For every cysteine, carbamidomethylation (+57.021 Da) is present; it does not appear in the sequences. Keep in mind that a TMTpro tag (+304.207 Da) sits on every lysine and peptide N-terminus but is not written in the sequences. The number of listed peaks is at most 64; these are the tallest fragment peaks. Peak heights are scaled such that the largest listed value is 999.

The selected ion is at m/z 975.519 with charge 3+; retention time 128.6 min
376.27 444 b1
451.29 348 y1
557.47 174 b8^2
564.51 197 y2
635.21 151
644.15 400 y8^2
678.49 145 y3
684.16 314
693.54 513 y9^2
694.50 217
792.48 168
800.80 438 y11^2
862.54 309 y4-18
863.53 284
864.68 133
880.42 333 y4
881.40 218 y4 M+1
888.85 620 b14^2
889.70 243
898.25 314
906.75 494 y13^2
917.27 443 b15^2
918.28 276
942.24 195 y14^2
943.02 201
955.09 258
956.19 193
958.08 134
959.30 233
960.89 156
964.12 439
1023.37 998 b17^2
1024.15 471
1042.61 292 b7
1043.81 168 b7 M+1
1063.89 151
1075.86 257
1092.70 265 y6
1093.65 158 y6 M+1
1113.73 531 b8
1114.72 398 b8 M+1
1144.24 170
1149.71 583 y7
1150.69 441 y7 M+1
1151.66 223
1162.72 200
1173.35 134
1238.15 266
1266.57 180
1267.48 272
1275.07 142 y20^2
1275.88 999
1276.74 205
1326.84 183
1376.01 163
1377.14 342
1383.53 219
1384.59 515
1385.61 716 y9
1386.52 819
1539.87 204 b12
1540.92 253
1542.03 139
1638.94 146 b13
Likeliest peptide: APEVNLNAPDVDVHGPDW(+15.99)NLK (leaning, 70%)

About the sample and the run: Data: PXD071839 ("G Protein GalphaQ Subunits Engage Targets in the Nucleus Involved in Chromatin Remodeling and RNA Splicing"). The sample was sourced from Homo sapiens. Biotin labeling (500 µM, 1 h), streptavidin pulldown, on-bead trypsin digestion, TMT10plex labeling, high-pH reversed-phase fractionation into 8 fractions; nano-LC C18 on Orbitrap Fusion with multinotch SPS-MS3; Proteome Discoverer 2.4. Recorded for this sample: strain: HEK293A; material: cells; extract: streptavidin pulldown of biotinylated proteins; multiplexed conditions: Galphaq(Q209L)-TurboID, Galphaq(wild type)-TurboID, TurboID-CaaX control. Proteins were cut into peptides with trypsin. The fragmentation method was CID, and the measurements were made on Orbitrap Fusion. Fragment masses are of low resolution, good to about 0.5 m/z.